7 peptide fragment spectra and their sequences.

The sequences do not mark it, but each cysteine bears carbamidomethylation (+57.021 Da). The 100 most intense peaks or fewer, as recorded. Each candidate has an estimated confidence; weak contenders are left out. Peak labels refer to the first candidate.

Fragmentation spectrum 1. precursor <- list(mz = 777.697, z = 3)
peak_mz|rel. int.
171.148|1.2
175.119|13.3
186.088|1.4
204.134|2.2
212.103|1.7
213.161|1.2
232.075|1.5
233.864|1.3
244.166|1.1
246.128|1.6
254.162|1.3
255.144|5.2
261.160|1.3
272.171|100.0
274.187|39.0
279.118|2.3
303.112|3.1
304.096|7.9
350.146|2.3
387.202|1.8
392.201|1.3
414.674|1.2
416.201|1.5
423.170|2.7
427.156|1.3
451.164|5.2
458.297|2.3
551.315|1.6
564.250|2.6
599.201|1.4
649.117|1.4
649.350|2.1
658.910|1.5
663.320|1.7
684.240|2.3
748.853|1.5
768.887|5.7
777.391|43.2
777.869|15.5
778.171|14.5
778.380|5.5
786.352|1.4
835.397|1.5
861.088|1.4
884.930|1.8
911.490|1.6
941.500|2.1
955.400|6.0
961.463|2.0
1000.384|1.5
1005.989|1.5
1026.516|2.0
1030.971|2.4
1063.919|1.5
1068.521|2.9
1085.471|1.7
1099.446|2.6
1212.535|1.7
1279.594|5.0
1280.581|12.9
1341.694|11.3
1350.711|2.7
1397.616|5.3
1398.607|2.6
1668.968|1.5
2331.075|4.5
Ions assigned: 175.119 -> y1, 272.171 -> y2, 387.202 -> y3, 955.400 -> y8, 1212.535 -> y10, 304.096 -> b3, 451.164 -> b4, 564.250 -> b5, 663.320 -> b6, 961.463 -> b9, 254.162 -> y2-H2O, 255.144 -> y2-NH3, 1005.989 -> y18-NH3^2, 423.170 -> a4, 2331.075 -> prec, 186.088 -> internal AN, 213.161 -> internal LV, 261.160 -> internal FL, 279.118 -> internal MF, 392.201 -> internal MFL, 427.156 -> internal HSSD, 684.240 -> internal PCHSSD
Candidates, best first:
#1 GDMFLVANLGTKEPCHSSDPR 99%
Bond coverage: 10 of 20 | Measured neutral mass: 2330.069 Da

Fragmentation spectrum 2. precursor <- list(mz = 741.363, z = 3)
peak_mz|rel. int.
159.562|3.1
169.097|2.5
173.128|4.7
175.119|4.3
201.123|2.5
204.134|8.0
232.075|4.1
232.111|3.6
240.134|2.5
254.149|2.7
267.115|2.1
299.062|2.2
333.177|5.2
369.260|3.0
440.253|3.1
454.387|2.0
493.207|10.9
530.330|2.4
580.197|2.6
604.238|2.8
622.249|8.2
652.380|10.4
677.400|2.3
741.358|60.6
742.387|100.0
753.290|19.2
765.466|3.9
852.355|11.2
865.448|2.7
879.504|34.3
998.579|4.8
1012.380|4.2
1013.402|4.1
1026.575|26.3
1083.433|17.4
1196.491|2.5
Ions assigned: 204.134 -> y2, 333.177 -> y3, 493.207 -> y4, 622.249 -> y5, 753.290 -> y6, 852.355 -> y7, 1012.380 -> y8, 1083.433 -> y9, 1196.491 -> y10, 369.260 -> b3, 652.380 -> b6, 765.466 -> b7, 879.504 -> b8, 440.253 -> b8^2, 1026.575 -> b9, 865.448 -> b15^2, 604.238 -> y5-H2O, 998.579 -> a9, 169.097 -> internal PA, 232.075 -> internal AC
Candidates, best first:
#1 LVRPADINFLACVMECEGK 99%
Bond coverage: 13 of 18 | Measured neutral mass: 2221.067 Da

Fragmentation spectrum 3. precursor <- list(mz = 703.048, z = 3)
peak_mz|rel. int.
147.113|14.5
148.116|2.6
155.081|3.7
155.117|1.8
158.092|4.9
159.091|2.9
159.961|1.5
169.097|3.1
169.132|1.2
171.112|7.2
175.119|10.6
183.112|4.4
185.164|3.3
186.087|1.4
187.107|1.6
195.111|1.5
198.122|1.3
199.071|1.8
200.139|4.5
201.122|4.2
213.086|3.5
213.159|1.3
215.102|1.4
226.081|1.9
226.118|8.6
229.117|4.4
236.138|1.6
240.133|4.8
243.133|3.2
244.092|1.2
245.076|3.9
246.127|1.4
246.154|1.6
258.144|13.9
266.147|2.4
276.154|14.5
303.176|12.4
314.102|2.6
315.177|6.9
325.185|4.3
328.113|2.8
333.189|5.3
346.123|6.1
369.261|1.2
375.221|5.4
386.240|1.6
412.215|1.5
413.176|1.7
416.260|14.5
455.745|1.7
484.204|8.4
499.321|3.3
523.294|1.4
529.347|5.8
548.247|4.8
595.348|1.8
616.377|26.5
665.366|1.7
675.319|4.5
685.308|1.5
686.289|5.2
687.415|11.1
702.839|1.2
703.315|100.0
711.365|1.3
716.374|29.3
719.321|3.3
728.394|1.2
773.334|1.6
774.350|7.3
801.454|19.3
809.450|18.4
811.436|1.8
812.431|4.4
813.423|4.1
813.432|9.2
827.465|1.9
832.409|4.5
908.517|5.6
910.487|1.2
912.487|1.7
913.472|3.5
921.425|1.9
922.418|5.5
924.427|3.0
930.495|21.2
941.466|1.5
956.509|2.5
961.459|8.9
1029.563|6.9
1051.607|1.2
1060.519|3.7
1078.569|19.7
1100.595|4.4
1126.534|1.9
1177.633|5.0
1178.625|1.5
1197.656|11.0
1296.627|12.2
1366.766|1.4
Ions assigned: 175.119 -> y1, 246.154 -> y2, 303.176 -> y3, 416.260 -> y4, 529.347 -> y5, 616.377 -> y6, 687.415 -> y7, 801.454 -> y8, 930.495 -> y9, 1029.563 -> y10, 1100.595 -> y11, 1197.656 -> y12, 386.240 -> b4, 499.321 -> b5, 716.374 -> b7, 813.432 -> b8, 910.487 -> b9, 455.745 -> b9^2, 1078.569 -> b11, 1177.633 -> b12, 158.092 -> y1-NH3, 912.487 -> y9-H2O, 913.472 -> y9-NH3, 169.097 -> b2-NH3, 155.081 -> internal GP, 171.112 -> internal AV, 183.112 -> internal TV-H2O, 185.164 -> internal VL-CO, 186.087 -> internal NA, 195.111 -> internal PP, 201.122 -> internal TV, 213.159 -> internal VL, 226.081 -> internal EN-H2O, 229.117 -> internal VE, 240.133 -> internal GTV-H2O, 244.092 -> internal EN, 258.144 -> internal GTV
Candidates, best first:
#1 KGTVLCGPPPAVENASLIGAR 99%
Bond coverage: 16 of 20 | Measured neutral mass: 2106.122 Da

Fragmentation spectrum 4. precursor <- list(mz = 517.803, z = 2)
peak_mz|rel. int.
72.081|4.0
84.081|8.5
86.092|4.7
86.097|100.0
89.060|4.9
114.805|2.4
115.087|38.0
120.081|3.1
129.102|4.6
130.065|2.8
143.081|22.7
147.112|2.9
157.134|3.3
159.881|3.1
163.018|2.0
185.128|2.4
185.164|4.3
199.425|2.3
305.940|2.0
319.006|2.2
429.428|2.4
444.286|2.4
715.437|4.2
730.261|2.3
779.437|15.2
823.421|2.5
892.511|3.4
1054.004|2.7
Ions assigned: 147.112 -> y1, 779.437 -> y6, 892.511 -> y7, 143.081 -> b2, 129.102 -> y1-H2O, 115.087 -> a2, 157.134 -> internal AL-CO, 185.128 -> internal AL, 84.081 -> immonium K-NH3, 86.097 -> immonium L/I, 120.081 -> immonium F
Candidates, best first:
#1 AALRESFLK 90%
Bond coverage: 3 of 8 | Measured neutral mass: 1033.591 Da

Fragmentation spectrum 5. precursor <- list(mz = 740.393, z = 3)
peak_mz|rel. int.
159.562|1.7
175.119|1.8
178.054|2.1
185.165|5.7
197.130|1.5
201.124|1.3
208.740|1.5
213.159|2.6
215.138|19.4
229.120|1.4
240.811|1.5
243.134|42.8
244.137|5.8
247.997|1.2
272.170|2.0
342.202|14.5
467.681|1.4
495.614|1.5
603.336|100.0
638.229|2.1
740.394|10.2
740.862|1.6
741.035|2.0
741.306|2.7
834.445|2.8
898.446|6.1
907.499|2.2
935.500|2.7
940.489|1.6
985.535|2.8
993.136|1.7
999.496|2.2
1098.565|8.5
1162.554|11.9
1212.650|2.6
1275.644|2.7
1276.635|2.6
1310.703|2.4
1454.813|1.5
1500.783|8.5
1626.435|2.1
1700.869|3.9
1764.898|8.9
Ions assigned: 175.119 -> y1, 272.170 -> y2, 603.336 -> y5, 1500.783 -> y13, 1764.898 -> y15, 243.134 -> b2, 342.202 -> b3, 215.138 -> a2, 740.394 -> prec^3, 185.165 -> internal VL-CO, 201.124 -> internal EV-CO, 213.159 -> internal VL, 229.120 -> internal EV, 244.137 -> b2 isotope
Candidates, best first:
#1 IEVLYTPTAM[+15.9949]IRPDPPHPR 90%
Bond coverage: 7 of 18 | Measured neutral mass: 2218.157 Da

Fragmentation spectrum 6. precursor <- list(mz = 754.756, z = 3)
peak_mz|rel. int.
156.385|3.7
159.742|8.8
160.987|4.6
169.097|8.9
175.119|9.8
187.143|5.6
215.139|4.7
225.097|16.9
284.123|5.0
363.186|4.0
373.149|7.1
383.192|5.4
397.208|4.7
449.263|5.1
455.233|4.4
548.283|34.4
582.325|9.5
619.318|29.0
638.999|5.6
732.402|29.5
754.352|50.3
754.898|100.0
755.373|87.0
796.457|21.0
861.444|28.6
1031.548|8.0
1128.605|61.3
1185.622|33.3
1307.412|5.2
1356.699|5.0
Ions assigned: 175.119 -> y1, 548.283 -> y4, 619.318 -> y5, 732.402 -> y6, 861.444 -> y7, 1031.548 -> y9, 1128.605 -> y10, 1185.622 -> y11, 215.139 -> b2, 796.457 -> b8, 187.143 -> a2, 169.097 -> internal AP, 284.123 -> internal APD, 383.192 -> internal PDGL, 397.208 -> internal PGLE
Candidates, best first:
#1 TLKAPDGLPALGPGLELAPFER 90%
Bond coverage: 10 of 21 | Measured neutral mass: 2261.246 Da

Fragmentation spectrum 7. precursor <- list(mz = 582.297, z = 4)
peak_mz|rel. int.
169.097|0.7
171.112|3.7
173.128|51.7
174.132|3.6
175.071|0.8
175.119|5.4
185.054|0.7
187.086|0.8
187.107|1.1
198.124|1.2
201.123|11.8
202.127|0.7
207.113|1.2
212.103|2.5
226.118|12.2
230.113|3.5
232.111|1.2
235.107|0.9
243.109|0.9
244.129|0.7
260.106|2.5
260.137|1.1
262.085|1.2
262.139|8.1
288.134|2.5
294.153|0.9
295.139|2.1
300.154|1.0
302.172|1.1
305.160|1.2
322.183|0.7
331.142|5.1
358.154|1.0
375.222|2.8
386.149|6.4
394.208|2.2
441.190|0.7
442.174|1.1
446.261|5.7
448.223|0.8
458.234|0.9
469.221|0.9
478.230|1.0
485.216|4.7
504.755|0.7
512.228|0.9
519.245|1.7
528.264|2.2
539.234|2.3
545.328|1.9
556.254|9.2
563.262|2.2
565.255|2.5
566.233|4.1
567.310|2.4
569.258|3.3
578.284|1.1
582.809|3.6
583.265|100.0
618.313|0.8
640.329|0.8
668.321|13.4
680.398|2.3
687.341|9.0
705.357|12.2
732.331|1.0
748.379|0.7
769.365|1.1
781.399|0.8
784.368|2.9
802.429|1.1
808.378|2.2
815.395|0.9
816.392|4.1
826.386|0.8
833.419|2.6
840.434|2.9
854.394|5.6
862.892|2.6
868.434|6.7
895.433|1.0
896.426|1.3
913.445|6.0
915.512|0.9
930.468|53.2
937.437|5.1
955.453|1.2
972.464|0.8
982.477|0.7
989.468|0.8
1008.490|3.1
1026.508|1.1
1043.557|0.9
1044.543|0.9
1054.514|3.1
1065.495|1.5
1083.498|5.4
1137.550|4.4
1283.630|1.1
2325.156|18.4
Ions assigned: 262.139 -> y2, 375.222 -> y3, 446.261 -> y4, 545.328 -> y5, 705.357 -> y6, 833.419 -> y7, 930.468 -> y8, 1043.557 -> y9, 201.123 -> b2, 302.172 -> b3, 769.365 -> b7, 868.434 -> b8, 1054.514 -> b9, 578.284 -> b10^2, 1283.630 -> b11, 244.129 -> y2-H2O, 687.341 -> y6-H2O, 816.392 -> y7-NH3, 913.445 -> y8-NH3, 1137.550 -> b10-H2O, 173.128 -> a2, 840.434 -> a8, 171.112 -> internal VA, 198.124 -> internal PQ-CO, 212.103 -> internal TQ-H2O, 226.118 -> internal PQ, 230.113 -> internal TQ, 232.111 -> internal CV-CO, 260.106 -> internal CV, 260.137 -> internal WT-CO, 262.085 -> internal TC, 288.134 -> internal WT, 294.153 -> internal HGV, 300.154 -> internal AID, 331.142 -> internal CVA, 386.149 -> internal PQC, 485.216 -> internal PQCV, 512.228 -> internal TCIH, 556.254 -> internal PQCVA, 174.132 -> a2 isotope, 202.127 -> b2 isotope
Candidates, best first:
#1 SITCIHGVWTQLPQCVAIDK 99%
Bond coverage: 14 of 19 | Measured neutral mass: 2325.159 Da

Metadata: The sample is from Homo sapiens. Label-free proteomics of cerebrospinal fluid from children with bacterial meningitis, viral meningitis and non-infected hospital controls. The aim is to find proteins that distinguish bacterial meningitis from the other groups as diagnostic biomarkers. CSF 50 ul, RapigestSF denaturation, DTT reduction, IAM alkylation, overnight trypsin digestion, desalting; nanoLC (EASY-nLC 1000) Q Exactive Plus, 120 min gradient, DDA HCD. The enzyme used for digestion was trypsin. These are deconvoluted peaks, so an ion of higher charge, the precursor included, can appear at its 1+ m/z.